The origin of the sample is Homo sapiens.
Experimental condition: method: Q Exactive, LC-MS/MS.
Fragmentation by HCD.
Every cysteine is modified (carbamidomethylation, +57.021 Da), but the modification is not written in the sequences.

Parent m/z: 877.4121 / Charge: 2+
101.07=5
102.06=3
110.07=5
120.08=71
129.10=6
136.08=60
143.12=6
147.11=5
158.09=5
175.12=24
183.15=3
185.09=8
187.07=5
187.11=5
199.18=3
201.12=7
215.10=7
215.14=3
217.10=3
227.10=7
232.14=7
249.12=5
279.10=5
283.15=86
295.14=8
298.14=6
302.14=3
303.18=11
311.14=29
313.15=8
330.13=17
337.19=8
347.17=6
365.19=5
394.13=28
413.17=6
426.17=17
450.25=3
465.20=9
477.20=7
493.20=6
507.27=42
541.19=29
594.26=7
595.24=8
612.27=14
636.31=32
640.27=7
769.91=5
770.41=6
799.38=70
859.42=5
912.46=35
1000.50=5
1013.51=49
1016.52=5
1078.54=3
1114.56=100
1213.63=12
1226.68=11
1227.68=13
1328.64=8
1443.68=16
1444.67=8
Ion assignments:
Imm-Q 101.07
Imm-E 102.06
Imm-F 120.08
Imm-Y 136.08
y1-NH3 158.09
y1 175.12
int(EG) 187.07
int(DV-CO) 187.11
int(VT) 201.12
int(DV) 215.10
int(TL) 215.14
int(YD) 279.10
a2 283.15
y2 303.18
b2 311.14
int(DDV) 330.13
int(YDD) 394.13
b3 426.17
y3 450.25
int(YDDV) 493.20
y4 507.27
b4 541.19
a5 612.27
y5 636.31
b5 640.27
y6 799.38
y7 912.46
y8 1013.51
y9 1114.56
y10 1213.63
y12 1443.68
Plausible peptides:
1. FYDDVTTLYEGFQR (99%)
Calculated monoisotopic mass: 1752.7995 Da
Error: +5.8 ppm
Explained intensity: 79%
Cleavages seen: 12 of 13
Protein match: Long-chain-fatty-acid--CoA ligase 1 (ACSL1, P33121)
Species: Homo sapiens
Observed mass: 1752.810 Da
Order not fixed by the main ion series: F1-Y2